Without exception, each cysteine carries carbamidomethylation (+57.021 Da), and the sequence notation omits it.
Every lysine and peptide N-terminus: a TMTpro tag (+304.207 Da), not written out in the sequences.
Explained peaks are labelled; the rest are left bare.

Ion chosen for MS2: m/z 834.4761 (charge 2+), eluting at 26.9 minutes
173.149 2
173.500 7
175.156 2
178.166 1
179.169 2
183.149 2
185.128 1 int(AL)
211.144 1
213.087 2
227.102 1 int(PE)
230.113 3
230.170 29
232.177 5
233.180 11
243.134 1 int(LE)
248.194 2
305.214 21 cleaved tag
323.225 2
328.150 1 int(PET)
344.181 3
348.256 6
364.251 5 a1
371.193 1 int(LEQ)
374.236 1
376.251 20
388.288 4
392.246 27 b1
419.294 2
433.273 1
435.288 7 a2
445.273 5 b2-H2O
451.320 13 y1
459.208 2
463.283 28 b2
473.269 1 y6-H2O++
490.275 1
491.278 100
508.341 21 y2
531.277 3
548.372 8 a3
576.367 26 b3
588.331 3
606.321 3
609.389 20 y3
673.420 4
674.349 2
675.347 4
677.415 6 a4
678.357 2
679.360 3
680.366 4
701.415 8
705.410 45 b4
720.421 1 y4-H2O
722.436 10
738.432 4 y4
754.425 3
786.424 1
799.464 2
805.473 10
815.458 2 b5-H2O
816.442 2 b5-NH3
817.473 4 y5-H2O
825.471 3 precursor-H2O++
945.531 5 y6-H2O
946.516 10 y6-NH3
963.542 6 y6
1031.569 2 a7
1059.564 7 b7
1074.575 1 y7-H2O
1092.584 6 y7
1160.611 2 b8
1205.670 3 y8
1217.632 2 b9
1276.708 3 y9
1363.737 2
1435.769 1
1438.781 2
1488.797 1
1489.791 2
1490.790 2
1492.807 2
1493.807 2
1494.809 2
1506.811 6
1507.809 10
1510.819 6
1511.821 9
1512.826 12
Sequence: SALEQPETGK 99%
Calculated monoisotopic mass: 1666.9387 Da
Residues the ladder does not order: Q5-P6

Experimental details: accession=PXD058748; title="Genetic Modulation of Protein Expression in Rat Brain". The sample under study is from Rattus norvegicus. Conditions of this sample: material: whole brain. The digestion used trypsin. How were the spectra acquired? On Orbitrap Fusion, using HCD.